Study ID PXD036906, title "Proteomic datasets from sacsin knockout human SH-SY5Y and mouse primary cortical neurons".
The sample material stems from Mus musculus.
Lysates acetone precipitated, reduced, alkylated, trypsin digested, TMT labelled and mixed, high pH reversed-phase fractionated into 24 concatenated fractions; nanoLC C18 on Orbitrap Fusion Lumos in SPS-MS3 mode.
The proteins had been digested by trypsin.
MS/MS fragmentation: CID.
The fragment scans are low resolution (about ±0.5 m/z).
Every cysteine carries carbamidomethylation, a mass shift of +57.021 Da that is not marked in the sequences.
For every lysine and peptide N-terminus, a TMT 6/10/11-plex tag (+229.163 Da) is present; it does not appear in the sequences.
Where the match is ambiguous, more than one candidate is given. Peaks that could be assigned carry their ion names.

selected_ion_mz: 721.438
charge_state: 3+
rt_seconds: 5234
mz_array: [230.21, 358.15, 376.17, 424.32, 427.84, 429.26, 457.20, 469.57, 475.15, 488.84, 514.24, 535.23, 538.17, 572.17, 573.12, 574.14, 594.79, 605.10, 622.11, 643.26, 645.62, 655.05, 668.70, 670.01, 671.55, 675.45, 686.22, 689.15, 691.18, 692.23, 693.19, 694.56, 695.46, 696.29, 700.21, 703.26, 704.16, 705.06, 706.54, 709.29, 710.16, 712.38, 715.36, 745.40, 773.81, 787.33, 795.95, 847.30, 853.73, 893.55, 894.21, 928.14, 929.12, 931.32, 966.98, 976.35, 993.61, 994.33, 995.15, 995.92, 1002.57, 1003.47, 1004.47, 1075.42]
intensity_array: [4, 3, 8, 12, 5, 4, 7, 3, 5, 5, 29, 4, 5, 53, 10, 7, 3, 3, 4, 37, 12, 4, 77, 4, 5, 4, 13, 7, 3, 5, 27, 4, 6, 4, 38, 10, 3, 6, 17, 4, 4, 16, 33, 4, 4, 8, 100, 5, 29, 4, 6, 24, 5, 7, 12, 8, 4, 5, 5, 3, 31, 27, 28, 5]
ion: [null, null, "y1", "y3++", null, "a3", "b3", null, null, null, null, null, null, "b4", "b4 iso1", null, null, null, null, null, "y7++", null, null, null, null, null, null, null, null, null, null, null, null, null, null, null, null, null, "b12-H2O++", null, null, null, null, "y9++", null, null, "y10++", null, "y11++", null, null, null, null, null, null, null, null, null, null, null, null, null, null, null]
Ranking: {"AGVN[Deamidated]TVTTLVENKK": 0.99}
PTMs: deamidation on N4
Elemental formula: C87[13C]12H171N20[15N]3O29
Explained intensity: 30%
Backbone bonds with an ion: 6 of 13
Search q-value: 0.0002
Residues whose order the peaks leave open: A1-V3, V6-T7, T8-E11, N12-K13